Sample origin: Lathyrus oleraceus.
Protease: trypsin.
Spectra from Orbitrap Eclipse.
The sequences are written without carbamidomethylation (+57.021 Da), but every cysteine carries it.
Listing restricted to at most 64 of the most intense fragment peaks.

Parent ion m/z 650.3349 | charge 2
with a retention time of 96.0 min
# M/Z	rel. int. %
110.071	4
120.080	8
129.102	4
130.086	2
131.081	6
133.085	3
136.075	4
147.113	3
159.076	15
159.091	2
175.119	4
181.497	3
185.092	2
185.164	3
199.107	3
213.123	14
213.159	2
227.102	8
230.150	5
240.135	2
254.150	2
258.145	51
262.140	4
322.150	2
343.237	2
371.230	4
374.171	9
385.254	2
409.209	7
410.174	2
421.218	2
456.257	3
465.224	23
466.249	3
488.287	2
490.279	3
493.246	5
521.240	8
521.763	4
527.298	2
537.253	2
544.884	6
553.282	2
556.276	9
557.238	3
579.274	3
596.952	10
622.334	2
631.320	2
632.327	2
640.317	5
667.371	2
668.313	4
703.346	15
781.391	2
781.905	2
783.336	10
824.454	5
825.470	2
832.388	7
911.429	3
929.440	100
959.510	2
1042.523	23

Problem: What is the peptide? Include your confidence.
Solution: TGVLPEFFFDK
Match probability: 99%

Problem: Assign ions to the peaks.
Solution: {"y(1)": 147.113, "y(2)": 262.140, "y(3)": 409.209, "y(4)": 556.276, "y(5)": 703.346, "y(6)": 832.388, "y(7)": 929.440, "y(7)++": 465.224, "y(8)": 1042.523, "y(8)++": 521.763, "b(2)": 159.076, "b(3)": 258.145, "b(4)": 371.230, "y(1)-H2O": 129.102, "y(1)-NH3": 130.086, "y(7)-H2O": 911.429, "b(3)-H2O": 240.135, "a(2)": 131.081, "a(3)": 230.150, "a(4)": 343.237, "internal VL-CO": 185.164, "internal PE-CO": 199.107, "internal VL": 213.159, "internal PE": 227.102, "internal PEF": 374.171, "internal FFD": 410.174, "internal PEFF": 521.240, "internal FFFD": 557.238, "internal PEFFFD": 783.336, "Imm-F": 120.080}

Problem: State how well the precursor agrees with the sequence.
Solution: The theoretical value, m/z 650.3346, yields a relative error of +0.4 ppm.

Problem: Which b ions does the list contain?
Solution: b2, b3 and b4.

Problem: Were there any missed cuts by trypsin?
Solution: Missed sites: 0.

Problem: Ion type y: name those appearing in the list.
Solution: y1, y2, y3, y4, y5, y6, y7 and y8.